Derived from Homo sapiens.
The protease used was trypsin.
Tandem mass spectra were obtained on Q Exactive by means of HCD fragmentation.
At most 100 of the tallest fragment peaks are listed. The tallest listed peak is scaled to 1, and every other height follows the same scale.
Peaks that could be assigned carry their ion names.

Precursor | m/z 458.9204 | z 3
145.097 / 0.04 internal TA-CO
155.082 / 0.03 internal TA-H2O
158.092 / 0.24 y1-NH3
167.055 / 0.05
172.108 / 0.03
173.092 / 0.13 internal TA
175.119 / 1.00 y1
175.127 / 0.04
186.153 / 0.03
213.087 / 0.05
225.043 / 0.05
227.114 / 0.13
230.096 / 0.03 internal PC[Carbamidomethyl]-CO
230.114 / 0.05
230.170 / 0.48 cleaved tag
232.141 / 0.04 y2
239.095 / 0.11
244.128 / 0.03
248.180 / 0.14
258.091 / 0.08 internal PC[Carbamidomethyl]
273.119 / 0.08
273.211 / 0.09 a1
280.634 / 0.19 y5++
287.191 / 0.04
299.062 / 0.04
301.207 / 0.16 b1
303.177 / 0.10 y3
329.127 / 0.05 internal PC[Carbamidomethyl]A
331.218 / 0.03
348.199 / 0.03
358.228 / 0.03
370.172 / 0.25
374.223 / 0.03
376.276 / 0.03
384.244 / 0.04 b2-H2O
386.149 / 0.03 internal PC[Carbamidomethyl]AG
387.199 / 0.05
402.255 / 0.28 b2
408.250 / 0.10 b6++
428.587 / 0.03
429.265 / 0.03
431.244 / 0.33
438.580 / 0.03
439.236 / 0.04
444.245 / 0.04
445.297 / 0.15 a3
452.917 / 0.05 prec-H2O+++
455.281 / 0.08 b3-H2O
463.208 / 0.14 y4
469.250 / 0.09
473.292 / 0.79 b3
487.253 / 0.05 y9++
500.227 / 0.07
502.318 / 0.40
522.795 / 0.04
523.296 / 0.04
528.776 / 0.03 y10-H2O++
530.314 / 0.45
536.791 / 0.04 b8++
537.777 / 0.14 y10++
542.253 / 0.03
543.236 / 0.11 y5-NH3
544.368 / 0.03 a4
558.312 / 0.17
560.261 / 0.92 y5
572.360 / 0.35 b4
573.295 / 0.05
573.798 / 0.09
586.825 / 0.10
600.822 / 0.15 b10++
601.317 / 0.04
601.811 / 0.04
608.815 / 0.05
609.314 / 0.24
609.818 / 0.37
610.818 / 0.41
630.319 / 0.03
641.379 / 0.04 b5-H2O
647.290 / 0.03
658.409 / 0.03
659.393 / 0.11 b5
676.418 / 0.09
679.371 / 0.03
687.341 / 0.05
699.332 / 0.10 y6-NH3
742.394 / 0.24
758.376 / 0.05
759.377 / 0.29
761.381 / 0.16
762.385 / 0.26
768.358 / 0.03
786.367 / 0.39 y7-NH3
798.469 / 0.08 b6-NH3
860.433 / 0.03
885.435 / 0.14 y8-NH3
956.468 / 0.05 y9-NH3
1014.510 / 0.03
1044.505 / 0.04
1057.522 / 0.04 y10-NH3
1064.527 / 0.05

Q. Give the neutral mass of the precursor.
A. 1373.739 Da; that is (m/z − 1.00728) times 3.

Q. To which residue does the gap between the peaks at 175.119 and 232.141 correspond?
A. Observed difference: 57.022. Matching residue: glycine (G). Residue mass: 57.021.

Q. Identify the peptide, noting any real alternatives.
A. [TMT6plex]-ATAVSRPC[Carbamidomethyl]AGR (99%)

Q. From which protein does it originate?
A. Nucleoporin NDC1 (NDC1, Q9BTX1), residues 2 to 12.

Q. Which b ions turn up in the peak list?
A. b1, b2, b3, b4, b5, b6, b8 and b10.